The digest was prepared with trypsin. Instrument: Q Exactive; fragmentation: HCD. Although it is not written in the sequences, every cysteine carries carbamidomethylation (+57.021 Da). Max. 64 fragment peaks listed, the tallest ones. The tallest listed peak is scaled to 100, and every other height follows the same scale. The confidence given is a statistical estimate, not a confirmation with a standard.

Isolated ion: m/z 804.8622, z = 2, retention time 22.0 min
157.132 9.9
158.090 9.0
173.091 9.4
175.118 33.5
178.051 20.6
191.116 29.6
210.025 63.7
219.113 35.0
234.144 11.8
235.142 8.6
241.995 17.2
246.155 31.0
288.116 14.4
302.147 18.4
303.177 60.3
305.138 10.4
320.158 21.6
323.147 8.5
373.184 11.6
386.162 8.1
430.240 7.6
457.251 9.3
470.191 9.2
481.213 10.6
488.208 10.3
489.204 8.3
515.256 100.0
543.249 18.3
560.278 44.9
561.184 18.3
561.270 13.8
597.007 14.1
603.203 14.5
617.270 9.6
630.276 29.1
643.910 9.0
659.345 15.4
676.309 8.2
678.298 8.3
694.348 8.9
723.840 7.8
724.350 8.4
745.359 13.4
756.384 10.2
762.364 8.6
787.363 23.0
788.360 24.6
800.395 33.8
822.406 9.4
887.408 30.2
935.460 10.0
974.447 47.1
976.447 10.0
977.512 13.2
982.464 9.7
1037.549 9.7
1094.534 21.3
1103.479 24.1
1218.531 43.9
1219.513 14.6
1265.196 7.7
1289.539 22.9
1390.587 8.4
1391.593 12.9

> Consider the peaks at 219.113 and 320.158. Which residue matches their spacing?
The two peaks differ by 101.045; this matches threonine (T), residue mass 101.048.

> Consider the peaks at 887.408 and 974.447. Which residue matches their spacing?
For a gap of 87.039, the match is serine (S), with residue mass 87.032.

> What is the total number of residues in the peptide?
The peptide has 15 residues.

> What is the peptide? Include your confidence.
{"AFTADESSGLDPDQR": "almost certain, 99%"}

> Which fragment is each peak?
158.09 → y1-NH3
173.09 → int. TA
175.12 → y1
191.12 → a2
219.11 → b2
288.12 → int. TAD
302.15 → b3-H2O
303.18 → y2
320.16 → b3
373.18 → b4-H2O
488.21 → b5-H2O
515.26 → y4
543.25 → y10-H2O++
630.28 → y5
800.40 → y7
887.41 → y8
974.45 → y9
1103.48 → y10
1218.53 → y11
1289.54 → y12
1390.59 → y13
1391.59 → y13 M+1